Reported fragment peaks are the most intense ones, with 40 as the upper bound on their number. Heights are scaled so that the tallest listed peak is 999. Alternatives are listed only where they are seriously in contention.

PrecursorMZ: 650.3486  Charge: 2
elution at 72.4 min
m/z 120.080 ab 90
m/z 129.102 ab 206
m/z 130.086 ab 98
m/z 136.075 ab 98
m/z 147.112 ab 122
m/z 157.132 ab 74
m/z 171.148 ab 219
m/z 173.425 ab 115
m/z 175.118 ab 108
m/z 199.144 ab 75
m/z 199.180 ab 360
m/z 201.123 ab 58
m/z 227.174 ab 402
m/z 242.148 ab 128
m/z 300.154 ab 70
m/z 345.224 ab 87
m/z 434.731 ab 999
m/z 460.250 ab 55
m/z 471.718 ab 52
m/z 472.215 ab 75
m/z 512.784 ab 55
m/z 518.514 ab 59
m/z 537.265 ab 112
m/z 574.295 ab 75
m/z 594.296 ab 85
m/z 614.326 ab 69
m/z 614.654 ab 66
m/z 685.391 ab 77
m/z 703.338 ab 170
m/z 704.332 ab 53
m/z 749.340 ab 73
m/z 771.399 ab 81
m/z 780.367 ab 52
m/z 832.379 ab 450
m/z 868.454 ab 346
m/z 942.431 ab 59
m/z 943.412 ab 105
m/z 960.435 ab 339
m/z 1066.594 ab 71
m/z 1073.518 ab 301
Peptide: ILLQEENDAVR
Assignment confidence: near certain
PTMs: none
Mass error: -0.3 ppm
Intensity explained: 46%
Bond coverage: 8 of 10
Order not shown by the fragments: A9-V10
Peak assignments:
175.118 y1
199.180 a2
227.174 b2
242.148 internal LQ
345.224 y3
460.250 y4
471.718 y8-H2O²⁺
472.215 y8-NH3²⁺
537.265 y9²⁺
574.295 y5
703.338 y6
832.379 y7
942.431 y8-H2O
943.412 y8-NH3
960.435 y8
1073.518 y9

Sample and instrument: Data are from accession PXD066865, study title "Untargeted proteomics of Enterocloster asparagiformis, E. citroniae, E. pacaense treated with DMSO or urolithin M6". The sample: material: cell lysate; treatment: vehicle (DMSO); time: 4 h. Proteolytic enzyme: trypsin. Which instrument? Orbitrap Fusion.